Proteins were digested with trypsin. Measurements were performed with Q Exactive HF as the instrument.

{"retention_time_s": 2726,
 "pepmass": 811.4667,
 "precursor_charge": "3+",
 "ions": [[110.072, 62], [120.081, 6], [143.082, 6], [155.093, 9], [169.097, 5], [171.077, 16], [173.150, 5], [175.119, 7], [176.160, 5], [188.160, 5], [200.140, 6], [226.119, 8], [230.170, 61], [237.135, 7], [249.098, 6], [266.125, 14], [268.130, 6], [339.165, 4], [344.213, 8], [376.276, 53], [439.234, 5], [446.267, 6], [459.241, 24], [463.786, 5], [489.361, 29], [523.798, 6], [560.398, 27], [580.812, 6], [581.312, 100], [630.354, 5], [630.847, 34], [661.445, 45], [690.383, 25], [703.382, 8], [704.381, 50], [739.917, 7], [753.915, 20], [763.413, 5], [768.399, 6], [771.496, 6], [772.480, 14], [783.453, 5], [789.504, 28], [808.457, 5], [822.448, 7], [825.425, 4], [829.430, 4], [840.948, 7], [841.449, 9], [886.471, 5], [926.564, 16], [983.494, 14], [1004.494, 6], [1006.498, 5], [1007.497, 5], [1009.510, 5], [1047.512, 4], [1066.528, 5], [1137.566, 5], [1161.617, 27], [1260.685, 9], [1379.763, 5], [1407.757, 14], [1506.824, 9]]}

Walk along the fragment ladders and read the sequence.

The 3+ precursor ion, m/z 811.4667, has neutral mass 2431.378 Da.

With water plus a proton (19.018) as the starting point, the y ladder from the C-terminus reads:
y1 376.276: +357.258 = K(+229.16)
y2 489.361: +113.085 = L/I
y3 560.398: +71.037 = A
y4 661.445: +101.047 = T
y5 789.504: +128.059 = Q
y6 926.564: +137.060 = H
From the last y ion to the whole peptide (MH+): 1505.82 = an unread stretch

With a proton (1.007) as the starting point, the b ladder from the N-terminus reads:
b1 344.213: +343.206 = N with the terminal +229.16
b2 459.241: +115.028 = D
b? 1161.617: +702.376 = an unread stretch
b? 1260.685: +99.068 = V
b? 1407.757: +147.072 = F
b? 1506.824: +99.067 = V

Sequence with mass gaps: (+229.16)-ND{702.376}VFVHQTALK(+229.16). Any L could be I.

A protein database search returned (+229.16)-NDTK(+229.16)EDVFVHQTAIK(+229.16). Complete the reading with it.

The gap of 702.376 is TK(+229.16)ED, calculated 702.375.
Its calculated mass is 2431.368 Da, and the precursor gives 2431.378.

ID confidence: very high
Labelled peaks:
- 110.07: immonium H
- 120.08: immonium F
- 230.17: tag ion
- 237.14: internal VH
- 266.13: internal HQ
- 344.21: b(1)
- 376.28: y(1)
- 459.24: b(2)
- 463.79: y(6)++
- 489.36: y(2)
- 523.80: b(5)++
- 560.40: y(3)
- 581.31: b(6)++
- 630.85: b(7)++
- 661.45: y(4)
- 703.38: internal DTK(+229.16)E
- 704.38: b(8)++
- 753.92: b(9)++
- 771.50: y(5)-H2O
- 772.48: y(5)-NH3
- 789.50: y(5)
- 822.45: b(10)++
- 886.47: b(11)++
- 926.56: y(6)
- 1161.62: b(6)
- 1260.69: b(7)
- 1379.76: a(8)
- 1407.76: b(8)
- 1506.82: b(9)